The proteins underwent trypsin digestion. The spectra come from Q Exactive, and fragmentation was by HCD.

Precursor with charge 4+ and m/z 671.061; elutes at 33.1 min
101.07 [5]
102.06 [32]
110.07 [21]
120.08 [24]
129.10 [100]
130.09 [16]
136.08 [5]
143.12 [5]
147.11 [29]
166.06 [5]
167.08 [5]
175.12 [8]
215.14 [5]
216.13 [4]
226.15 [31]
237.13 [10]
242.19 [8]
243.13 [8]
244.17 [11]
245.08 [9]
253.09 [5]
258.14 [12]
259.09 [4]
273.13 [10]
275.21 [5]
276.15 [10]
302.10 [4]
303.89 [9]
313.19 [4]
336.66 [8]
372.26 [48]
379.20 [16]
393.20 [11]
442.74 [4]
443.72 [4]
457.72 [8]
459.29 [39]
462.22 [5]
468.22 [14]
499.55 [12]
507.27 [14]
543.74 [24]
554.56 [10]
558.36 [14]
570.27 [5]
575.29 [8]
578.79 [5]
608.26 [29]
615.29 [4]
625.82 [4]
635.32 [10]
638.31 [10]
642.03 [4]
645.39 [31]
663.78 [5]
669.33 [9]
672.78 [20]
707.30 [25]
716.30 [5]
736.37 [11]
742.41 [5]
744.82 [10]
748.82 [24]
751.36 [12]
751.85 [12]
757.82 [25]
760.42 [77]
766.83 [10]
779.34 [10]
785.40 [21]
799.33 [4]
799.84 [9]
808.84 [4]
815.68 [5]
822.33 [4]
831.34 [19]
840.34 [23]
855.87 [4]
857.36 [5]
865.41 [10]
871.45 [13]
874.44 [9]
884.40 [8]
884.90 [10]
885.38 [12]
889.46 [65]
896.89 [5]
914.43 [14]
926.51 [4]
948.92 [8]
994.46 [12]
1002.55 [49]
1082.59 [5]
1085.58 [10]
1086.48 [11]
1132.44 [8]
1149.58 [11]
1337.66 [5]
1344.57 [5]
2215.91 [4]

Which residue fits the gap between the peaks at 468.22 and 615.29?
Observed 147.07, residue mass 147.07, matched to phenylalanine (F).

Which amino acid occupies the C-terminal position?
K, lysine.

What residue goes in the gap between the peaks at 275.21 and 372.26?
The gap equals 97.05 and corresponds to proline (P), which has a residue mass of 97.05.

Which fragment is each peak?
ion	m/z
y1-H2O	129.10
y7	760.42
y8	889.46
y9	1002.55
y3	372.26
y4	459.29
E immonium	102.06
internal PK	226.15
y6	645.39
y1	147.11
b11++	608.26
b14-H2O++	757.82
b13-H2O++	707.30
b10++	543.74
F immonium	120.08
b15++	840.34
b7	785.40
H immonium	110.07
b12++	672.78
b15-H2O++	831.34
y1-NH3	130.09
y5	558.36
b4	468.22
b8	914.43
y8-H2O	871.45
y10	1149.58
b7++	393.20
b10	1086.48
y10-CH4SO	1085.58
y16++ M+1	884.90
b14++	766.83
y23+++	865.41
y12++	669.33
internal DE	245.08
y10++	575.29
y16++	884.40
internal LE	243.13
b8++	457.72
y17++	948.92
b6++	336.66
y12	1337.66
y7-H2O	742.41
internal LE-CO	215.14
internal DH	253.09
b16++	896.89
b12	1344.57
b12-H2O++	663.78
y2	275.21
b13++	716.30
y11++	625.82
internal EE	259.09
internal SPK	313.19
b2	216.13
internal EGD	302.10
b5	615.29

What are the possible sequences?
SKDHFGLEGDEESTM(ox)LEDSVSPKK
Assignment confidence: 0.99

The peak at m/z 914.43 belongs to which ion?
You are looking at b8 at m/z 914.43, which corresponds to the first 8 residues (SKDHFGLE), charge 1+.

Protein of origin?
Talin-1 (TLN1, Q9Y490), residues 405 to 428.